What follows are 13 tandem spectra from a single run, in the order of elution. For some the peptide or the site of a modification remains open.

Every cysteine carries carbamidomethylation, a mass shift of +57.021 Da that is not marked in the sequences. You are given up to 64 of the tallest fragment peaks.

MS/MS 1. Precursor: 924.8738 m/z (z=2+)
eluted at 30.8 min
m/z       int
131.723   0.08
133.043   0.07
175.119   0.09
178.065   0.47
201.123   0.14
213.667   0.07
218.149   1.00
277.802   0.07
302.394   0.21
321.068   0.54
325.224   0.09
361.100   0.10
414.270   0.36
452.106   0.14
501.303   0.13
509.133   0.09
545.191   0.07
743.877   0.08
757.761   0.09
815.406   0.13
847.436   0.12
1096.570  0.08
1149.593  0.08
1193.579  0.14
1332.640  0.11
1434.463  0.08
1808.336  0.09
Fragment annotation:
* 133.043 = a1
* 201.123 = y2-17
* 218.149 = y2
* 321.068 = b2
* 325.224 = int(PVK)
* 414.270 = y4
* 452.106 = b3
* 501.303 = y5
* 509.133 = b4
* 757.761 = b13-17(2+)
* 847.436 = y8
* 1332.640 = y13-64
* 1434.463 = b12
Assignment: CCMGM[Oxidation]CGKSCVSPVKA via the M+1 peak
Certainty: 90%
Also possible: none close

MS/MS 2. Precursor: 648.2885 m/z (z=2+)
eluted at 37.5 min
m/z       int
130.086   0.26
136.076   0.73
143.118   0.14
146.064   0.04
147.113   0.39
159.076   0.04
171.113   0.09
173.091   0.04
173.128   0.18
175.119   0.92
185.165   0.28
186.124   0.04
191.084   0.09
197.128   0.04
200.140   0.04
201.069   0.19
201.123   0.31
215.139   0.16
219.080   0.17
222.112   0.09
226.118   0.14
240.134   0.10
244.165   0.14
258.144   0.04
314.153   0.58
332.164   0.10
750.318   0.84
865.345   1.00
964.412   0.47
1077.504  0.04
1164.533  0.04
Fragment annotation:
* 173.128 = int(SL-28)
* 191.084 = a2
* 201.069 = b2-18
* 201.123 = int(SL)
* 219.080 = b2
* 314.153 = b3-18
* 332.164 = b3
* 750.318 = y6
* 865.345 = y7
* 964.412 = y8
* 1077.504 = y9
* 1164.533 = y10
Assignment: MSLVN[Deamidated]SRCQEA
Certainty: 98%
Also possible: none close

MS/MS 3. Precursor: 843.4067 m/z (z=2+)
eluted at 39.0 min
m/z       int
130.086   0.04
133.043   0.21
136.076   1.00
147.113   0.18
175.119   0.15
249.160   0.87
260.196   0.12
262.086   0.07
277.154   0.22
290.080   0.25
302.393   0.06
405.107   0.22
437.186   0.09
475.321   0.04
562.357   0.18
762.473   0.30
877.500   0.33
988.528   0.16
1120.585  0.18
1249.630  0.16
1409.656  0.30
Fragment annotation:
* 130.086 = y1-17
* 133.043 = imm C(cam)
* 136.076 = imm Y
* 147.113 = y1
* 249.160 = a2
* 260.196 = y2
* 262.086 = int(CE-28)
* 277.154 = b2
* 290.080 = int(CE)
* 405.107 = int(CEN[Deamidated])
* 437.186 = b3
* 475.321 = y4
* 562.357 = y5
* 762.473 = y7
* 877.500 = y8
* 988.528 = y9-17
* 1120.585 = y10
* 1249.630 = y11
* 1409.656 = y12
Assignment: YICEN[Deamidated]QDSISSKLK
Certainty: 80%
Also possible: YICENQ[Deamidated]DSISSKLK (prob. 20%)

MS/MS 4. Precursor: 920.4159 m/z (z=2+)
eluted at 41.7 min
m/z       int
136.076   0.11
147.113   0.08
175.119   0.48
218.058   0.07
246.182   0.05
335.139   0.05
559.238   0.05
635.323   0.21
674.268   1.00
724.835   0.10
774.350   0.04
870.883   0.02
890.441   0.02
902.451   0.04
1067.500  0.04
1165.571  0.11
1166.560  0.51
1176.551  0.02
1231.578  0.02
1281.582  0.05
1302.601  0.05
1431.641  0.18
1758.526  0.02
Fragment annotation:
* 136.076 = imm Y
* 218.058 = int(GC)
* 335.139 = y3
* 559.238 = b4
* 674.268 = b5
* 724.835 = b11(2+)
* 1067.500 = y9
* 1166.560 = y10
* 1281.582 = y11
* 1302.601 = b10-17
* 1431.641 = b11-17
Assignment: CQNRDVRQYVQ[Deamidated]GCGV
Certainty: 75%
Also possible: CQNRDVRQ[Deamidated]YVQGCGV (prob. 10%)

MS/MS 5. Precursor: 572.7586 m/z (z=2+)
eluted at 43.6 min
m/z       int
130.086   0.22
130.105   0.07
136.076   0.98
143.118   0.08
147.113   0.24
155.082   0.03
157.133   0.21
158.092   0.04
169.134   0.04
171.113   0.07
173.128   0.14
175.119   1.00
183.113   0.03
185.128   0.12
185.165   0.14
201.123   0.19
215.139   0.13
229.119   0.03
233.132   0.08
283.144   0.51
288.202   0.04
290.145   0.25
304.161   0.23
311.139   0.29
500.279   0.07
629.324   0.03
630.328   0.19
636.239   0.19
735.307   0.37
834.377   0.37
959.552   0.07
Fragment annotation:
* 136.076 = imm Y
* 143.118 = int(VA-28)
* 158.092 = y1-17
* 171.113 = int(VA)
* 175.119 = y1
* 283.144 = a2
* 290.145 = y2
* 311.139 = b2
* 636.239 = y5
* 735.307 = y6
* 834.377 = y7
Assignment: FYVVACDN[Deamidated]R
Certainty: 99%
Also possible: none close

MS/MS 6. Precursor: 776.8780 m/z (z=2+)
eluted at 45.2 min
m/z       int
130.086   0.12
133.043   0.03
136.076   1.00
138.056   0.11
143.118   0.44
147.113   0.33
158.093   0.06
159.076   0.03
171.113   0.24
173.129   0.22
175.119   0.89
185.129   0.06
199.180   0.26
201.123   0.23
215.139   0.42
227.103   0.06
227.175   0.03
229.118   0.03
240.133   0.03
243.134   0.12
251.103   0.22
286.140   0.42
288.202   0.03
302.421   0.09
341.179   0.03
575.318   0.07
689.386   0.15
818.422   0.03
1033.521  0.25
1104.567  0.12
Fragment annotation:
* 130.086 = y1-17
* 136.076 = imm Y
* 143.118 = a2
* 147.113 = y1
* 159.076 = int(AS)
* 171.113 = b2
* 185.129 = int(AL)
* 201.123 = int(LD-28)
* 215.139 = int(LQ[Deamidated]-28)
* 229.118 = int(LD)
* 243.134 = int(LQ[Deamidated])
* 286.140 = b3
* 689.386 = y7
* 818.422 = y8
* 1033.521 = y10
* 1104.567 = y11
Assignment: GLDYASQQ[Deamidated]GTAALQ[Deamidated]K
Certainty: 95%
Also possible: none close

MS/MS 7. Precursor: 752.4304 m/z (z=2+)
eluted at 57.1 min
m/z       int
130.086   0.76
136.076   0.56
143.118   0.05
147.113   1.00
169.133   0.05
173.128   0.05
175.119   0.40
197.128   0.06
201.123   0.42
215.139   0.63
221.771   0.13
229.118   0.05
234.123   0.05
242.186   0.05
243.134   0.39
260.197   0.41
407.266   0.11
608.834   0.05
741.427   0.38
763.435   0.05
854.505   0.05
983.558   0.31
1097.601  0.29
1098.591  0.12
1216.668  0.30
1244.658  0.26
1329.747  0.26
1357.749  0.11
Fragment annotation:
* 130.086 = y1-17
* 147.113 = y1
* 201.123 = int(DL-28)
* 215.139 = a2
* 229.118 = int(DL)
* 242.186 = y2-18
* 243.134 = b2
* 260.197 = y2
* 407.266 = y3
* 741.427 = b6
* 763.435 = y6
* 854.505 = b7
* 983.558 = b8
* 1097.601 = b9
* 1216.668 = a10
* 1244.658 = b10
* 1329.747 = a11
* 1357.749 = b11
Assignment: ELVRKDLQ[Deamidated]NFLK
Certainty: 85%
Also possible: ELVRKDLQN[Deamidated]FLK (prob. 15%)

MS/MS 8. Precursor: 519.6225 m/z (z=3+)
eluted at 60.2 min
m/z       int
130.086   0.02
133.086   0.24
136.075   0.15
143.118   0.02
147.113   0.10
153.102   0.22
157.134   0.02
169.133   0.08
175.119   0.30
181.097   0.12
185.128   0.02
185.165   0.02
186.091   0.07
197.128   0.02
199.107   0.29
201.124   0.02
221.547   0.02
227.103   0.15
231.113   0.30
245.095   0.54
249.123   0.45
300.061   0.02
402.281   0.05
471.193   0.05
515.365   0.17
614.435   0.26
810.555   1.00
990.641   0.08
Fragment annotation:
* 169.133 = int(PV-28)
* 175.119 = y1
* 197.128 = int(PV)
* 199.107 = int(PE-28)
* 227.103 = int(PE)
* 245.095 = int(PM[Oxidation])
* 249.123 = a2
* 402.281 = y3
* 471.193 = int(PEPM[Oxidation])
* 515.365 = y4
* 614.435 = y5
* 810.555 = y7
* 990.641 = y9-64
Assignment: Q[Deamidated]FPEPM[Oxidation]PVVLKVR
Certainty: 65%
Also possible: none close

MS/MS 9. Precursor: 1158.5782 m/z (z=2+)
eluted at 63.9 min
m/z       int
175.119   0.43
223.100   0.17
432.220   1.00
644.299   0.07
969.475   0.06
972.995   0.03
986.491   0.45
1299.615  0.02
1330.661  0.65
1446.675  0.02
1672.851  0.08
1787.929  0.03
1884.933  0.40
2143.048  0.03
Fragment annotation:
* 175.119 = y1
* 432.220 = y3
* 644.299 = y5
* 986.491 = y8
* 1299.615 = y11
* 1330.661 = b12
* 1446.675 = y12
* 1672.851 = b15
* 1884.933 = b17
Assignment: AVSN[Deamidated]EIVRFPTDQLTPDQER
Certainty: 50%
Also possible: none close

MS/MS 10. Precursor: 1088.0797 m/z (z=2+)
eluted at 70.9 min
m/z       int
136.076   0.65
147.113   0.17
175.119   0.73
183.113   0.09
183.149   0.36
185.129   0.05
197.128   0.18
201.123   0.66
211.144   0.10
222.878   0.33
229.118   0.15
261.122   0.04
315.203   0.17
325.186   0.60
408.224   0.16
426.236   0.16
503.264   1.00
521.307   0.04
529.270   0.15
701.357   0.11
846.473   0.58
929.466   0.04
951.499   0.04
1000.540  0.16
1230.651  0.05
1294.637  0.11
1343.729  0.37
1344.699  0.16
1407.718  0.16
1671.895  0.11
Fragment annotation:
* 147.113 = y1
* 201.123 = a2
* 229.118 = b2
* 325.186 = int(PLN)
* 426.236 = int(PLNT)
* 503.264 = y4
* 1000.540 = y9
* 1294.637 = y11
* 1343.729 = y12-64
* 1407.718 = y12
* 1671.895 = b15
Assignment: EVPLNTIIFM[Oxidation]GRVANPCVK via the M+1 peak
Certainty: 90%
Also possible: none close

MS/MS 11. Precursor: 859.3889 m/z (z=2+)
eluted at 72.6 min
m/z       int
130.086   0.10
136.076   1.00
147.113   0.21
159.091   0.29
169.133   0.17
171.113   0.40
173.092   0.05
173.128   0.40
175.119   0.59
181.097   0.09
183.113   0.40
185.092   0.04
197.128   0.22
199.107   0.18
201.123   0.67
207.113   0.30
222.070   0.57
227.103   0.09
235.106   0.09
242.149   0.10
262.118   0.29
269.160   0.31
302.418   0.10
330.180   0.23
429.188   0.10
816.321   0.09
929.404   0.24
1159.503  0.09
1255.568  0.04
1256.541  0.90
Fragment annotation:
* 171.113 = int(PT-28)
* 173.128 = a2
* 181.097 = int(PT-18)
* 183.113 = b2-18
* 199.107 = int(PT)
* 201.123 = b2
* 207.113 = int(SF-28)
* 235.106 = int(SF)
* 262.118 = int(FN)
* 269.160 = y2
* 330.180 = b3-18
* 429.188 = y3
* 816.321 = y6
* 929.404 = y7
* 1159.503 = y9
* 1256.541 = y10
Assignment: LSFNPTQ[Deamidated]LEEQ[Deamidated]CHI
Certainty: 95%
Also possible: none close

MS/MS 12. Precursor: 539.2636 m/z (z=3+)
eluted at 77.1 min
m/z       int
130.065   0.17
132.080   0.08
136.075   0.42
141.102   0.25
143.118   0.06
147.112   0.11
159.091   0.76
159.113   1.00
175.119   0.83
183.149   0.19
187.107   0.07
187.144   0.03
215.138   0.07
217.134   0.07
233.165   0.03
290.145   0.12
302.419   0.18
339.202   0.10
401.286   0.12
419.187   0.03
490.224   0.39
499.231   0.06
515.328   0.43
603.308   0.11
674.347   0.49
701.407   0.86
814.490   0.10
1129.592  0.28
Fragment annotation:
* 175.119 = y1
* 290.145 = y2
* 339.202 = int(PIQ)
* 419.187 = y3
* 490.224 = y4
* 499.231 = int(PIQC)
* 603.308 = y5
* 674.347 = y6
Assignment: DSPIQCIQAIAEN[Deamidated]R
Certainty: 90%
Also possible: none close

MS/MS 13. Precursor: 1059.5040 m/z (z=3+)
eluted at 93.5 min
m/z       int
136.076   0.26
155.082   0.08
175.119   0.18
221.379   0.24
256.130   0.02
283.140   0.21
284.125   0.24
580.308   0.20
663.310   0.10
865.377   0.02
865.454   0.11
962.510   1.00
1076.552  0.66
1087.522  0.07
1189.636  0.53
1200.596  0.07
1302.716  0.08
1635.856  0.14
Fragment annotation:
* 136.076 = imm Y
* 155.082 = int(PG)
* 175.119 = y1
* 283.140 = int(PGQ)
* 580.308 = y4
* 865.454 = y6
* 962.510 = y7
* 1076.552 = y8
* 1189.636 = y9
* 1302.716 = y10
* 1635.856 = y13-64
Assignment: ESPGQLSDYRVEN[Deamidated]SM[Oxidation]YIINPWVYLER via the M+1 peak
Certainty: 40%
Also possible: ESP[Oxidation]GQ[Deamidated]LSDYRVEN[Deamidated]SMYIINPWVYLER (prob. 30%); ESPGQ[Deamidated]LSDYRVENSM[Oxidation]YIINPWVYLER via the M+1 peak (prob. 10%); ESPGQ[Deamidated]LSDYRVEN[Deamidated]SM[Oxidation]YIINPWVYLER (prob. 5%)

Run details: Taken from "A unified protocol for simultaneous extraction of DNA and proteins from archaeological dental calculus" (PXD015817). Origin (species): Homo sapiens. The sample: material: archaeological dental calculus. Cleavage enzyme: trypsin. Measurements were performed with Q Exactive as the instrument.